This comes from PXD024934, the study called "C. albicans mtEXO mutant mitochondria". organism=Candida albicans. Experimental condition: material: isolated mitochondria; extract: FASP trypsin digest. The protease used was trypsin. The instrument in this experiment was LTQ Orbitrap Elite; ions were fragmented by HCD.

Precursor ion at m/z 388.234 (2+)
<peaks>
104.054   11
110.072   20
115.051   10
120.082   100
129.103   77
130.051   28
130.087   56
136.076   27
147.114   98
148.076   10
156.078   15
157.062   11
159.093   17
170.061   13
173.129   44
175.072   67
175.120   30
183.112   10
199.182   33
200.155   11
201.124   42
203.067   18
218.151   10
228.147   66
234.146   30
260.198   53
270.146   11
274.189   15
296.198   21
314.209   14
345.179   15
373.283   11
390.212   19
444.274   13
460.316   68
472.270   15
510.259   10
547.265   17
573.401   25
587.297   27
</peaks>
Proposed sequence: DSISLIK
Certainty: very high
PTMs: none | Monoisotopic mass: 774.4487 Da | Bonds covered: 5 of 6 | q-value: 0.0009 | Taxon: Candida albicans | Stretches of unproven order: D1-S2
Peaks accounted for: y(1) (147.114); y(2) (260.198); y(3) (373.283); y(4) (460.316); y(5) (573.401); b(2) (203.067); y(1)-H2O (129.103); y(1)-NH3 (130.087); a(2) (175.072); internal-ISL-H2O (296.198); internal-ISL (314.209)